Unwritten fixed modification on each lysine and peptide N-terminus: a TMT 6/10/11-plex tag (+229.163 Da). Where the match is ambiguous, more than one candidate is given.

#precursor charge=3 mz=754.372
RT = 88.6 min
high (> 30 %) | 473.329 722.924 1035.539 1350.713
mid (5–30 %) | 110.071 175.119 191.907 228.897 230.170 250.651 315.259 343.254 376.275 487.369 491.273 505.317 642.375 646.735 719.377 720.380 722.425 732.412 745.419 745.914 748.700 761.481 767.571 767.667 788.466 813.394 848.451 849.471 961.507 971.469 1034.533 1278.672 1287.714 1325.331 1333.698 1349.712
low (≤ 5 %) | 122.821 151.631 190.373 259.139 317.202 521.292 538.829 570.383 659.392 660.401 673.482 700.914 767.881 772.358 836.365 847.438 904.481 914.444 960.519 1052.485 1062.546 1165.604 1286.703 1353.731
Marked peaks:
y1	376.28
y2	505.32
y3	642.38
y5	904.48
y6	961.51
y7	1062.55
b3	521.29
b5	813.39
b6	914.44
b7	971.47
parent-NH3 3+	748.70
immonium H	110.07
intact tag	230.17
Top candidate: AYGYETGPMTGFDHEK (strong)
Modified residues: only the fixed ones
Elemental formula: C96[13C]8H151N21[15N]2O31S
Theoretical neutral mass: 2260.0876 Da
Share of listed intensity explained: 16%
Cleavages seen: 10 of 15
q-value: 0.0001
Observed mass: 2260.094 Da

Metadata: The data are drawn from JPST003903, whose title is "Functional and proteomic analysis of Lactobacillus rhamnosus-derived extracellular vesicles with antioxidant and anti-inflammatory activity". Source species: Lacticaseibacillus rhamnosus. Sample details: strain: BS-Pro-8 (KCTC 15876BP); material: bacterial vesicles (extracellular vesicles and cell-derived vesicles, pooled); method: TMT 6-plex, nano-LC C18, Orbitrap Exploris 480; tmt channels: extracellular vesicles and cell-derived vesicles. Digestion was done with trypsin. Peptides were fragmented with HCD.